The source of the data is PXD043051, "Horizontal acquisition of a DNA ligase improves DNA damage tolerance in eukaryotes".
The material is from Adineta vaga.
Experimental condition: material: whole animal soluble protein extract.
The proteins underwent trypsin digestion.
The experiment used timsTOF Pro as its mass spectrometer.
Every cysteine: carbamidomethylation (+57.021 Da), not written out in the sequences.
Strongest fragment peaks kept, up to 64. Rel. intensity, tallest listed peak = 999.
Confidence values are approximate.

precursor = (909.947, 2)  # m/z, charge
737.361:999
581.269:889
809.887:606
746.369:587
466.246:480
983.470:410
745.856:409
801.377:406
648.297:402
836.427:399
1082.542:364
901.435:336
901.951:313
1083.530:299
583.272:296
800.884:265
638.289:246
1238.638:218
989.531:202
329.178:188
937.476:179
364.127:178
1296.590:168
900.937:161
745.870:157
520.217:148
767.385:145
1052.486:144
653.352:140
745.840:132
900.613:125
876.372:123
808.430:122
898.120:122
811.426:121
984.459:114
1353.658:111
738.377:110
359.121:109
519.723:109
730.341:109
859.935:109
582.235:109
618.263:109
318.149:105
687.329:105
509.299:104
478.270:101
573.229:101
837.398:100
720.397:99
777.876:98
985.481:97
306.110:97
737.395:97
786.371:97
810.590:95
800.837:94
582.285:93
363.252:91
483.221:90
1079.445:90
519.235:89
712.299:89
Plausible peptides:
1) TVQHDGVVTDNEYLTK: very strong
Modifications: none; Calculated monoisotopic mass: 1817.8796 Da; Share of listed intensity explained: 58%; Bonds covered: 12 of 15; Source protein: Uncharacterized protein (EDS130_LOCUS33026, A0A816DCQ5); Protein positions: 202-217
Labelled peaks:
- y5, 653.352
- y6, 767.385
- y8, 983.470
- y9, 1082.542
- y11, 1238.638
- y12, 1353.658
- y13++, 745.856
- y14++, 809.887
- b3, 329.178
- b4, 466.246
- b5, 581.269
- b6, 638.289
- b7, 737.361
- b8, 836.427
- b9, 937.476
- b10, 1052.486
- b12++, 648.297
- b14++, 786.371
- y14-H2O++, 800.884
- y14-NH3++, 801.377
- a8, 808.430
- parent-H2O++, 900.937
- parent-NH3++, 901.435
- int DNE, 359.121